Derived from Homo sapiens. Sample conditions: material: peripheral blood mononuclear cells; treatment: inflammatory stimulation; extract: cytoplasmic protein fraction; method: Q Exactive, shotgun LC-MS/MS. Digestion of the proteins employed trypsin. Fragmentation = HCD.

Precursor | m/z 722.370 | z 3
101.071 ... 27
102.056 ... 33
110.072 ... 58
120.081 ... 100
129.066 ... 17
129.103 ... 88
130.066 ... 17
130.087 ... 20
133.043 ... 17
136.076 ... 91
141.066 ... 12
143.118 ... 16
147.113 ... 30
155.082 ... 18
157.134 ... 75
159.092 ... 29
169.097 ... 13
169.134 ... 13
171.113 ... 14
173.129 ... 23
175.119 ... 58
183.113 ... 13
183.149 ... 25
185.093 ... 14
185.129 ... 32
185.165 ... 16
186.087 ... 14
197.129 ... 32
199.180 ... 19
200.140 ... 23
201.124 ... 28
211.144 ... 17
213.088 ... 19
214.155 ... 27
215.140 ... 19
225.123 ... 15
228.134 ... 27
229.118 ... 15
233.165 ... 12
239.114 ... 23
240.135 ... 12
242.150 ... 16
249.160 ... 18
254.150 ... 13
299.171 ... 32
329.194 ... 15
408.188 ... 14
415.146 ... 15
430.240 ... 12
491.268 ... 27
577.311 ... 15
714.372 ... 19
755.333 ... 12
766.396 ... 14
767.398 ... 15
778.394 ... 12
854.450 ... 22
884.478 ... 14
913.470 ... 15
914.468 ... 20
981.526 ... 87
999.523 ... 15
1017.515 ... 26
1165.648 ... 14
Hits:
#1 QLGC(+57.02)GWAVQALPGLHFTPGR (prob. 90%)
Elemental formula: C98H149N29O25S | Monoisotopic mass: 2164.1000 Da | Precursor neutral mass: 2164.088 Da
Ions assigned: 120.081 is immonium F, 981.526 is y9, 110.072 is immonium H, 175.119 is y1, 299.171 is b3, 159.092 is immonium W, 101.071 is a1, 214.155 is a2, 491.268 is y9^2, 714.372 is y6, 133.043 is immonium C(cam), 242.150 is b2, 577.311 is y5, 225.123 is b2-17, 329.194 is y3, 1165.648 is y11, 884.478 is y8, 430.240 is y4, 755.333 is b7-18